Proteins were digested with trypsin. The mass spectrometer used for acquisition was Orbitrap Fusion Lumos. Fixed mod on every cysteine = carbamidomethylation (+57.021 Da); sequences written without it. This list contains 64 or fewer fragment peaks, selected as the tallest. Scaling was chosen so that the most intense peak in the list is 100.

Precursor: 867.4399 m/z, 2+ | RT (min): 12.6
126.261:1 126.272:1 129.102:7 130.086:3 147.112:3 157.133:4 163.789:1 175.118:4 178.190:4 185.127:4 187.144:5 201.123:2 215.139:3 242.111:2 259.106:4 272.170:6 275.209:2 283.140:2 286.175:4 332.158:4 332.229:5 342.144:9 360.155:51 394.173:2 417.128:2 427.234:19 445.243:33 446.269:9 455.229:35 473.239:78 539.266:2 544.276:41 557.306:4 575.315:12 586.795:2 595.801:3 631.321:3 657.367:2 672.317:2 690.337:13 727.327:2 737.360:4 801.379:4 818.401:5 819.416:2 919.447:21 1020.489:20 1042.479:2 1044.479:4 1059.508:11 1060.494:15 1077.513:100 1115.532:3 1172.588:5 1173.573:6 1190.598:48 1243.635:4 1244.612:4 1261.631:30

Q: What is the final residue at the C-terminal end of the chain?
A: Lysine, K.

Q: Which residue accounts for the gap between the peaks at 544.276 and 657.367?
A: Observed 113.091, residue mass 113.084, matched to leucine or isoleucine (L/I).

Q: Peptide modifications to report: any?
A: Yes, as follows: cyclisation to pyroglutamate on the N-terminus.

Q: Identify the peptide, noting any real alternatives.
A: [-17.0265]-QFTLALGTTQDENGKK [0.99]

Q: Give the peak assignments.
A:
* 147.11 = y1
* 275.21 = y2
* 332.23 = y3
* 446.27 = y4
* 575.32 = y5
* 690.34 = y6
* 818.40 = y7
* 919.45 = y8
* 1020.49 = y9
* 1077.51 = y10
* 539.27 = y10 2+
* 1190.60 = y11
* 595.80 = y11 2+
* 1261.63 = y12
* 631.32 = y12 2+
* 259.11 = b2
* 360.16 = b3
* 473.24 = b4
* 544.28 = b5
* 657.37 = b6
* 129.10 = y1-H2O
* 130.09 = y1-NH3
* 557.31 = y5-H2O
* 801.38 = y7-NH3
* 1059.51 = y10-H2O
* 1060.49 = y10-NH3
* 1172.59 = y11-H2O
* 1173.57 = y11-NH3
* 586.80 = y11-H2O 2+
* 1243.64 = y12-H2O
* 1244.61 = y12-NH3
* 342.14 = b3-H2O
* 455.23 = b4-H2O
* 332.16 = a3
* 445.24 = a4
* 157.13 = LA-CO internal
* 185.13 = LA internal
* 187.14 = TL-CO internal
* 215.14 = TL internal
* 286.18 = TLA internal

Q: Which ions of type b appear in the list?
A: b2, b3, b4, b5 and b6.